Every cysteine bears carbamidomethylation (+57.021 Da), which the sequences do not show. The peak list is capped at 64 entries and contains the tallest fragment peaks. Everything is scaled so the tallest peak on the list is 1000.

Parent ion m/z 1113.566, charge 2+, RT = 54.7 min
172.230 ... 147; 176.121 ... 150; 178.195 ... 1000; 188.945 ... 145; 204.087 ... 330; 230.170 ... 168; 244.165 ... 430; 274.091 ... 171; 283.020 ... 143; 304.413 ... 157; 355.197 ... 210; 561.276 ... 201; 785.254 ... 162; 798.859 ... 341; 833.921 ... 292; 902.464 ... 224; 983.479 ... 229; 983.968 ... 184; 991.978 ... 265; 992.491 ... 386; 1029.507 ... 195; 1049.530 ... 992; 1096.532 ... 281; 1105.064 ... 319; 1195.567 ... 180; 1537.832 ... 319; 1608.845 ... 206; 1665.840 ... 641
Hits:
* LFYHGPGNLGIRPDQTSEPK (0.90)
Elemental formula: C100H152N28O30; Matched intensity: 30%; Bonds covered: 5 of 19; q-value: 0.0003; Species: Homo sapiens; Measured neutral mass: 2225.117 Da; Residues the ladder does not order: L1-F2, Y3-H4, P6-Q15, T16-E18, P19-K20
Assigned peaks: 244.165 = y_2; 1608.845 = y_15; 983.479 = y_18++; 561.276 = b_4; 1665.840 = b_15; 991.978 = b_18++; 355.197 = y_3-H2O; 1105.064 = precursor-NH3++

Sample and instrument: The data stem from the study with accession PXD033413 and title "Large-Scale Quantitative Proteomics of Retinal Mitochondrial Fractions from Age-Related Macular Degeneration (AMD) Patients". Biological source: Homo sapiens. The sample: material: retinal pigment epithelium, organelle-enriched fraction; clinical group: early AMD (Minnesota Grading System stage 2). The enzyme used for digestion was trypsin. MS/MS acquired on Orbitrap Fusion Lumos.